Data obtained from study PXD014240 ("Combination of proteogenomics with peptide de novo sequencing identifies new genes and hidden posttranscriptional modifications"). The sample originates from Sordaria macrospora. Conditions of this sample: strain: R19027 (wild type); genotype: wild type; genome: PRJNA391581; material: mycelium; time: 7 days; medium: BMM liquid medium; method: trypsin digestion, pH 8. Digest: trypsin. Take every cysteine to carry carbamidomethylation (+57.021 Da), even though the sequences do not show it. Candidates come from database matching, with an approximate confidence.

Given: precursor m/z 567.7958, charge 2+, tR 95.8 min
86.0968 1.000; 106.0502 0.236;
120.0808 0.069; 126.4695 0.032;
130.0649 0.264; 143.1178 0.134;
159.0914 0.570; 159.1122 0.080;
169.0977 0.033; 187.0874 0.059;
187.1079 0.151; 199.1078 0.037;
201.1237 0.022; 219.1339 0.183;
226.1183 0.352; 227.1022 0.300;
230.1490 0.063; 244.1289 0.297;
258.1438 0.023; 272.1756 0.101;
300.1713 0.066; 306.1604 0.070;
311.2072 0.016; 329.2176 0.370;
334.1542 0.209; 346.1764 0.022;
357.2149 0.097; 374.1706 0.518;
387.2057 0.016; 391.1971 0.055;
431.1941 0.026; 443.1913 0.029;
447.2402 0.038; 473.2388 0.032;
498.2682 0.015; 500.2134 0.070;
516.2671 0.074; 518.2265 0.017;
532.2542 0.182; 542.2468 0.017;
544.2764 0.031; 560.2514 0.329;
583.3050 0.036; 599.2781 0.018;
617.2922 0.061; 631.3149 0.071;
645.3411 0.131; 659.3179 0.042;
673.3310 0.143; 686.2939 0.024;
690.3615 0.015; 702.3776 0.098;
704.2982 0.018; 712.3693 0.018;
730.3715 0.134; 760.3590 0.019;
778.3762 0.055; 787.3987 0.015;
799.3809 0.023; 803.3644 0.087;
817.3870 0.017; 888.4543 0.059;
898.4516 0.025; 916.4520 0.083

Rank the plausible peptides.
VSGIPEFWLS (confidence 99%)

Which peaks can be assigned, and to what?
106.0502 is y1 | 219.1339 is y2 | 778.3762 is y6 | 187.1079 is b2 | 244.1289 is b3 | 357.2149 is b4 | 583.3050 is b6 | 730.3715 is b7 | 916.4520 is b8 | 201.1237 is y2-H2O | 387.2057 is y3-H2O | 760.3590 is y6-H2O | 169.0977 is b2-H2O | 226.1183 is b3-H2O | 712.3693 is b7-H2O | 898.4516 is b8-H2O | 159.1122 is a2 | 329.2176 is a4 | 702.3776 is a7 | 888.4543 is a8 | 199.1078 is int(PE-CO) | 227.1022 is int(PE) | 258.1438 is int(SGI) | 272.1756 is int(WL-CO) | 300.1713 is int(WL) | 306.1604 is int(FW-CO) | 334.1542 is int(FW) | 374.1706 is int(PEF) | 447.2402 is int(FWL) | 560.2514 is int(PEFW) | 673.3310 is int(PEFWL) | 86.0968 is imm L/I | 120.0808 is imm F | 159.0914 is imm W

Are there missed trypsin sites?
There are none.